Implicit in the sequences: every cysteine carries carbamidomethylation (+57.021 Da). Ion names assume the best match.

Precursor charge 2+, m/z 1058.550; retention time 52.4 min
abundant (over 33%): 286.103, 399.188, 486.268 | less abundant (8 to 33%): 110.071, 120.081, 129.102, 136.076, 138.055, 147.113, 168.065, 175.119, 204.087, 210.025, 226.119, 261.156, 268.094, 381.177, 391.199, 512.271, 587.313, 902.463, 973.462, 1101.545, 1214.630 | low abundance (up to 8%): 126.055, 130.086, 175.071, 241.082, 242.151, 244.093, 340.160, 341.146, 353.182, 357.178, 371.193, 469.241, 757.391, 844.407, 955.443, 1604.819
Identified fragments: y1 +K 147.113, y2 +N 261.156, y4 +PQ 486.268, y5 +T 587.313, y7 +EQ 844.407, y8 +E 973.462, y9 +K 1101.545, y10 +L 1214.630, y13 +YNL 1604.819, b2 +(ac)-DQ 286.103, b3 +L 399.188, b4 +I 512.271, b7 +YNL 902.463, y1-18 129.102, y1-17 130.086, y4-17 469.241, y8-18 955.443, b2-18 268.094, b3-18 381.177, a3 371.193, internal-PQ 226.119, internal-QL 242.151, internal-PQN 340.160, internal-IYN 391.199, imm Y 136.076
Top hit: (ac)-DQLIYNLLKEEQTPQNK
Match confidence: firm, 99%
Modifications: acetylation on the N-terminus
Theoretical neutral mass: 2115.0848 Da
Matched intensity: 77%
Backbone bonds with an ion: 11 of 16
Protein: L-lactate dehydrogenase A chain (LDHA, P00338)
Residues the ladder does not order: D1-Q2, Y5-L7, E11-Q12, P14-Q15

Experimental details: Source species: Homo sapiens. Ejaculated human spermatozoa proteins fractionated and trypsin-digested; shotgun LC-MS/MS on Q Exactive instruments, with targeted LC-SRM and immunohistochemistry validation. The proteins underwent trypsin digestion. Fragmentation = HCD.